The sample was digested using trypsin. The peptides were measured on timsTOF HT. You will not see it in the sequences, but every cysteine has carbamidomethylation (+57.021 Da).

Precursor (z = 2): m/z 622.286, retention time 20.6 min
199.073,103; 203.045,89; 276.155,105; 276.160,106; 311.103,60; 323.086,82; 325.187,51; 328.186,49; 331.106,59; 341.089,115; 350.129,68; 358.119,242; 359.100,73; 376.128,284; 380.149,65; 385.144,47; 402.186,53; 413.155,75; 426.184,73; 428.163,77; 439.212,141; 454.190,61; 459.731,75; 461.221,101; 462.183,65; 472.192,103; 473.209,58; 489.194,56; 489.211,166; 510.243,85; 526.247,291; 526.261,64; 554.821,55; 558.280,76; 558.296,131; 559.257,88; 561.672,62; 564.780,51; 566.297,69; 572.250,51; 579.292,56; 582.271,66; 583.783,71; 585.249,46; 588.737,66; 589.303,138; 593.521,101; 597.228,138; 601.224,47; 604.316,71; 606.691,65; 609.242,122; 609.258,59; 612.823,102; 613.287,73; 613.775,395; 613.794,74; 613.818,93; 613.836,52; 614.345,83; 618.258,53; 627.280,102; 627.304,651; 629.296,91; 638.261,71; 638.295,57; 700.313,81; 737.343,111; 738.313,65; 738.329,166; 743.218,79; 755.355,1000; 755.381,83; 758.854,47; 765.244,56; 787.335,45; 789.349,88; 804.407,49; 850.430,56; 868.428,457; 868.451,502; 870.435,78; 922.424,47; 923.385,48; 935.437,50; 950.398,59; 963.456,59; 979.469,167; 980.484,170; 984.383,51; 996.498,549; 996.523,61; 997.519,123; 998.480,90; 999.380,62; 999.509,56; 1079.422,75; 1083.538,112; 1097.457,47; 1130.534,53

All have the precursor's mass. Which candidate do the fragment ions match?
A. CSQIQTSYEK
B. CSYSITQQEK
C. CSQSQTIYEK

The answer is A. Count the b and y ions that match: 11 for A, 4 for B and 7 for C.

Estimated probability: 0.99
Peak labels:
276.155,y2
439.212,y3
526.247,y4
627.304,y5
755.355,y6
868.451,y7
996.498,y8
1083.538,y9
376.128,b3
489.211,b4
1097.457,b9
737.343,y6-H2O
738.329,y6-NH3
850.430,y7-H2O
979.469,y8-NH3
358.119,b3-H2O
359.100,b3-NH3
472.192,b4-NH3
700.313,b6-H2O
787.335,b7-H2O
950.398,b8-H2O
613.287,precursor-H2O²⁺
613.775,precursor-NH3²⁺
613.794,precursor-H2O²⁺ isotope